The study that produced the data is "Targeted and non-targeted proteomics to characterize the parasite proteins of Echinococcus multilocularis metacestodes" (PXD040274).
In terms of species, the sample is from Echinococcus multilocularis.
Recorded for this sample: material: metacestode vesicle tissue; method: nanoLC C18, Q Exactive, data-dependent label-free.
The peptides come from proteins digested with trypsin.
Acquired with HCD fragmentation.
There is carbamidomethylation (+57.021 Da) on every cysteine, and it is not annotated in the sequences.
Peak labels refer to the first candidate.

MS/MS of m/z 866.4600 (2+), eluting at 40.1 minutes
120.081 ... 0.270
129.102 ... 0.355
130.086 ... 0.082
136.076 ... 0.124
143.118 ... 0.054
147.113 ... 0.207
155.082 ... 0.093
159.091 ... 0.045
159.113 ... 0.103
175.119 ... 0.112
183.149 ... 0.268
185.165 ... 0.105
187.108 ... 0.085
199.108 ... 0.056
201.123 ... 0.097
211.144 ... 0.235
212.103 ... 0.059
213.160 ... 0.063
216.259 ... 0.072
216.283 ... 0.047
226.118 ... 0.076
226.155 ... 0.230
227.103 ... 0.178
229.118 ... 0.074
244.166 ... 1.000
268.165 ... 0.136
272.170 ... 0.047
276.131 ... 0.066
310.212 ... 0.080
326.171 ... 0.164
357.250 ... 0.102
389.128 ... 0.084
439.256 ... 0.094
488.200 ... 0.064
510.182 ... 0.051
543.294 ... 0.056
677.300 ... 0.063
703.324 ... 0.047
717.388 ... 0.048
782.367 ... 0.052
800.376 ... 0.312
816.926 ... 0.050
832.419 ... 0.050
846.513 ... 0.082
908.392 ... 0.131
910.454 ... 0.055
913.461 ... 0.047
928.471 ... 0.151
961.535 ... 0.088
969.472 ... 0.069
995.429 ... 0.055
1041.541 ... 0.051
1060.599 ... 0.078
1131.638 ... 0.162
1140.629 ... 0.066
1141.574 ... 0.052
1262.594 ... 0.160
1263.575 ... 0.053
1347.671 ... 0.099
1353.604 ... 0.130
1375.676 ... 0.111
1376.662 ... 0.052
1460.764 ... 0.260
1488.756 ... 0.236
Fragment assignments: 129.10 y(1)-H2O, 130.09 y(1)-NH3, 147.11 y(1), 159.11 a(2), 187.11 b(2), 226.12 b(3)-H2O, 226.16 y(2)-H2O, 244.17 y(2), 268.17 internal-PIG, 357.25 y(3), 389.13 internal-SGED, 488.20 b(5), 816.93 y(16)++, 908.39 b(9), 961.54 y(9), 995.43 b(10), 1060.60 y(10), 1131.64 y(11), 1262.59 b(13), 1347.67 a(14), 1375.68 b(14), 1460.76 a(15), 1488.76 b(15)
Best match: VSGEDIAVDSPIGLLPK with a sodium ion in place of a proton (+21.982 Da) (unlocalised) (90%)
Neutral mass: 1730.905 Da